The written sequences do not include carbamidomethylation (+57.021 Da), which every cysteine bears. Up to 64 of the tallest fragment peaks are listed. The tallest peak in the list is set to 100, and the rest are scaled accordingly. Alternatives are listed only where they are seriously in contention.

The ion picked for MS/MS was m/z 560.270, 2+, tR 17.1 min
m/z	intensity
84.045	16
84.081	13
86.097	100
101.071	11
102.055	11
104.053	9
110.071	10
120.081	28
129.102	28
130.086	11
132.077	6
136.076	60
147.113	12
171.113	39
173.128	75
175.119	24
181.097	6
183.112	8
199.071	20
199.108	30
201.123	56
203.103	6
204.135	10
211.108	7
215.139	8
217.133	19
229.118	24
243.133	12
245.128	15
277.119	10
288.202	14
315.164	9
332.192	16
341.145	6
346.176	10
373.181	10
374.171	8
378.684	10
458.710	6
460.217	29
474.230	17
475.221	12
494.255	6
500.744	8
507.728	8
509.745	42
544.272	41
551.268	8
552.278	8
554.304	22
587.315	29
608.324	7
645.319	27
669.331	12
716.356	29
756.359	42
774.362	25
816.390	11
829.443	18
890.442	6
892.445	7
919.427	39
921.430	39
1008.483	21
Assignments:
m/z 147.113: y1+ +K
m/z 204.135: y2+ +G
m/z 332.192: y3+ +Q
m/z 544.272: y5+ +PD
m/z 645.319: y6+ +T
m/z 774.362: y7+ +E
m/z 921.430: y8+ +F
m/z 509.745: y9++ +P
m/z 199.108: b2+ +TP
m/z 346.176: b3+ +F
m/z 475.221: b4+ +E
m/z 129.102: y1-H2O+
m/z 130.086: y1-NH3+
m/z 315.164: y3-NH3+
m/z 378.684: y7-H2O++
m/z 500.744: y9-H2O++
m/z 181.097: b2-H2O+
m/z 171.113: a2+
m/z 551.268: precursor-H2O++
m/z 341.145: PDQ internal
m/z 374.171: PFE internal
m/z 84.045: Imm-E-H2O
m/z 84.081: Imm-K-NH3
m/z 101.071: Imm-Q
m/z 102.055: Imm-E
m/z 120.081: Imm-F
Call: TPFETPDQGK
Posterior probability: 0.99
Modifications: none
Formula: C49H74N12O18
Intensity explained: 37%
Backbone bonds with an ion: 8 of 9
Residues the ladder does not order: P6-D7

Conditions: Sample species: Homo sapiens. The sample: run type: fraction series; strain: Hep3B; material: cells; health: hepatocellular carcinoma; method: Q Exactive, data-dependent LC-MS/MS; fraction: fraction 19. Fragmentation used: HCD.